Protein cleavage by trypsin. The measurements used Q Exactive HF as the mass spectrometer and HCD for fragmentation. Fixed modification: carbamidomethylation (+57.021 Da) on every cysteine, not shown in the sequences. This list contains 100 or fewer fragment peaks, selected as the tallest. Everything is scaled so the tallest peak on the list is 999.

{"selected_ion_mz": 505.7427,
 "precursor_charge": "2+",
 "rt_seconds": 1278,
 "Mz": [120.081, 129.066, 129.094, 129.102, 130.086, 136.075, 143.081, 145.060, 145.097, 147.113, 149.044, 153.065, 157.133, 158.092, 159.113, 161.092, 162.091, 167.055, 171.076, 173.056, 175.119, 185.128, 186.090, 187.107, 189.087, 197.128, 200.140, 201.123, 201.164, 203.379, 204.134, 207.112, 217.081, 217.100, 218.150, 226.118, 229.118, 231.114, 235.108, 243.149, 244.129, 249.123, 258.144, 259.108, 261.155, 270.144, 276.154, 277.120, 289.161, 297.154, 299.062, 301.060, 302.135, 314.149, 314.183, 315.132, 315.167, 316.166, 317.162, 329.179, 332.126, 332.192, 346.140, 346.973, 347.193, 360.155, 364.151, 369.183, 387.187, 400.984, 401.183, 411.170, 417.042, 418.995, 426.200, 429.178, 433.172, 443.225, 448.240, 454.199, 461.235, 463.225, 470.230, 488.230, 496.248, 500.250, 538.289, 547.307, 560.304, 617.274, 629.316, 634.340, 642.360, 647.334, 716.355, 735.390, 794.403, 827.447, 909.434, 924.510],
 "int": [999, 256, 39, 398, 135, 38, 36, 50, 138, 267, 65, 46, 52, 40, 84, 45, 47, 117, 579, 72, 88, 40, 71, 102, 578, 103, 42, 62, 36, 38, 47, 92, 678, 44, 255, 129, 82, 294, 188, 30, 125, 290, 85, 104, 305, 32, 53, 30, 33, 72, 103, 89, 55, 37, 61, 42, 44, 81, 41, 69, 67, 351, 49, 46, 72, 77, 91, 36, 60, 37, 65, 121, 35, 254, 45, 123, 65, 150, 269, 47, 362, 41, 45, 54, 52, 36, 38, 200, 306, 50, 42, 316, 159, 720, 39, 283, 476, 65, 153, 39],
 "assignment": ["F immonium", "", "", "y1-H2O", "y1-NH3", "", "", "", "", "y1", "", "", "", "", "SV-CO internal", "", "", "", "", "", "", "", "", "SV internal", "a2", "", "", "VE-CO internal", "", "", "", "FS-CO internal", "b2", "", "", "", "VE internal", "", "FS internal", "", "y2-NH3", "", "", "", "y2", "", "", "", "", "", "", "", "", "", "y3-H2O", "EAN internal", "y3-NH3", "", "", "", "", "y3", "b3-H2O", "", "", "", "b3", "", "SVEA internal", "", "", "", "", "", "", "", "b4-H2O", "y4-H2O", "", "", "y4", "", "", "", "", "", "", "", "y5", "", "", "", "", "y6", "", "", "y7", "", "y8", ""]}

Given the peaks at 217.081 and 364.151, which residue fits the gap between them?
Spacing 147.070 -> phenylalanine (F), residue mass 147.068.

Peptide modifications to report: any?
Modifications to report: none.

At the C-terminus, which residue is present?
Lysine, symbol K.

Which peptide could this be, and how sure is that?
TDFSVEANK (99%)